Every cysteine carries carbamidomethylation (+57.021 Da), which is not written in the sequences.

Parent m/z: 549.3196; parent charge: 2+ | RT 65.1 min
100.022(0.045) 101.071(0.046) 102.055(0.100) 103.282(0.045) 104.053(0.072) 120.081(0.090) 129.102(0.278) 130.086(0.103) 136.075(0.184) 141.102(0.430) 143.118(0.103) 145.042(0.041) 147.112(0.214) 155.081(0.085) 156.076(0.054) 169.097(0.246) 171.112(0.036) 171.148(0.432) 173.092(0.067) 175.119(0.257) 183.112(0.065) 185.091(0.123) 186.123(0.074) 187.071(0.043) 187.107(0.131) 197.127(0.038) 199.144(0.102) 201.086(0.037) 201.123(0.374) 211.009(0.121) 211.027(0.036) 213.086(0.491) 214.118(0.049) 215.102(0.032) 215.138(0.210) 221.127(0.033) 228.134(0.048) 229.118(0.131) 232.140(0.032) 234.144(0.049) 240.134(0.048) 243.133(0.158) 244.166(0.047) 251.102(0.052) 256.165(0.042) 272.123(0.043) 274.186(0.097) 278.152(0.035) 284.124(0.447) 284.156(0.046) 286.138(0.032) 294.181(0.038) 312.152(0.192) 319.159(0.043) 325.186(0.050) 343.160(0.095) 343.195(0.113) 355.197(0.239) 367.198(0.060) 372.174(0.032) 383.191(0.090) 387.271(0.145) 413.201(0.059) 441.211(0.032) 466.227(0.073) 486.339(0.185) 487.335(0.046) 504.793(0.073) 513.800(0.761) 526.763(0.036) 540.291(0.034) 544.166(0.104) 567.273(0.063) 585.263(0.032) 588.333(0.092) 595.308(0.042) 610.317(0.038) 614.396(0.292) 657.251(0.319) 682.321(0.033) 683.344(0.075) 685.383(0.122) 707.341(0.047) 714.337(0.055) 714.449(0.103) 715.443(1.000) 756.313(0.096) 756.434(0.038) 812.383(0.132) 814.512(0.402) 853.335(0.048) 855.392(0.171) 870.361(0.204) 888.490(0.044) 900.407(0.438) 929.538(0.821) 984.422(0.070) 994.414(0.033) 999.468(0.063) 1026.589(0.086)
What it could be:
- APDVTQVLVR | 99%
Formula: C48H84N14O15 | Calculated monoisotopic mass: 1096.6241 Da | Share of listed intensity explained: 44% | Protein's organism: Marchantia polymorpha | Neutral mass: 1096.625 Da | Order taken from the database: none
Assignments: 715.443 = y6 | 929.538 = y8 | 513.800 = y9 2+ | 284.124 = b3 | 141.102 = a2 | 814.512 = y7 | 614.396 = y5 | 175.119 = y1 | 169.097 = b2 | 355.197 = a4 | 312.152 = internal-PDV | 486.339 = y4 | 387.271 = y3 | 274.186 = y2 | 383.191 = b4 | 1026.589 = y9 | 466.227 = b5-H2O | 504.793 = y9-H2O 2+ | 413.201 = internal-PDVT | 101.071 = imm Q
Probably co-isolated: VVGEFTFGDK/2 at m/z 549.78, with 147.112 = y1 | 199.144 = b2 | 256.165 = b3 | 319.159 = y3 | 567.273 = y5 | 900.407 = y8

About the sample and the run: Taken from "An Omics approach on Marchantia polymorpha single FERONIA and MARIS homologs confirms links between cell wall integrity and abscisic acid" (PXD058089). Derived from Marchantia polymorpha. The sample: run type: fraction series; material: thallus with rhizoids; pooled conditions: Tak-1, Tak-2, Mpfer-1, Mpmri-1; extract: strong cation exchange fractionation; fraction: SCX fraction 5. The peptides come from proteins digested with trypsin. Acquisition: HCD on Q Exactive Plus.